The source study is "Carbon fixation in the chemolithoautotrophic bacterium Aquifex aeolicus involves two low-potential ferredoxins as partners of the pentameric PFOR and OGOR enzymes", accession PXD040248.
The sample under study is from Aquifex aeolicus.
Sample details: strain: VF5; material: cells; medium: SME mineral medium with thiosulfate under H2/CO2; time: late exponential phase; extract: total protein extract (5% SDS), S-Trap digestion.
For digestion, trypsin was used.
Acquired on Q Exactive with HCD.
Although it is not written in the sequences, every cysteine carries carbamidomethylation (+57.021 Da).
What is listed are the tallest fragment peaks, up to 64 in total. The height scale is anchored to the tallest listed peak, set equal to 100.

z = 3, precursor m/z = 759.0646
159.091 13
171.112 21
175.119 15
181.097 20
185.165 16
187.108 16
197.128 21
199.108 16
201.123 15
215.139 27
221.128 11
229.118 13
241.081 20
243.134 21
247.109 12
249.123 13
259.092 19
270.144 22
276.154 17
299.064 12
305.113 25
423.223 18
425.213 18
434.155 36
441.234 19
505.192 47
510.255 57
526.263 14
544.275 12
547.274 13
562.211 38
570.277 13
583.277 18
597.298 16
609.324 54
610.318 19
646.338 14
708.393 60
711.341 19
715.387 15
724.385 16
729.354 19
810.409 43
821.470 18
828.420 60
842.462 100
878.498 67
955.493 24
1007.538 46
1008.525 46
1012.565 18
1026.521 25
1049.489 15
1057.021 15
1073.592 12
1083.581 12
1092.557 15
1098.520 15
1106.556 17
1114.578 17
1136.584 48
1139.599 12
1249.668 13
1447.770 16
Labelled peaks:
171.11,int. GL
181.10,int. PT-H2O
187.11,int. VS
197.13,int. VP
199.11,int. PT
215.14,int. LT
241.08,int. EE-H2O
243.13,int. IE
259.09,int. EE
276.15,y2+
423.22,y3+
425.21,b6-H2O+
441.23,int. PTIE
510.26,y4+
526.26,b7-H2O+
544.28,b7+
570.28,int. PTIEE
583.28,b8-H2O+
609.32,y5+
708.39,y6+
711.34,b10-H2O+
715.39,y13-H2O++
724.39,y13++
729.35,b10+
810.41,b11-H2O+
821.47,y7+
828.42,b11+
878.50,y8+
1007.54,y9+
1026.52,b13+
1136.58,y10+
1139.60,b14+
1249.67,y11+
1447.77,y13+
Proposed peptide: GAGSGLTGGAVPTIEEGIVVSFEK
Probability correct: 99%
Molecular formula: C100H163N25O35 | Calculated monoisotopic mass: 2274.1743 Da | Error: -1.0 ppm | Share of listed intensity explained: 58% | Bonds covered: 13 of 23 | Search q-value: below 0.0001 | Protein match: D-lactate dehydrogenase (dld1, O67645) | Species: Aquifex aeolicus | Observed mass: 2274.172 Da | Order taken from the database: G1-T7, G8-A10, P12-T13, E23-K24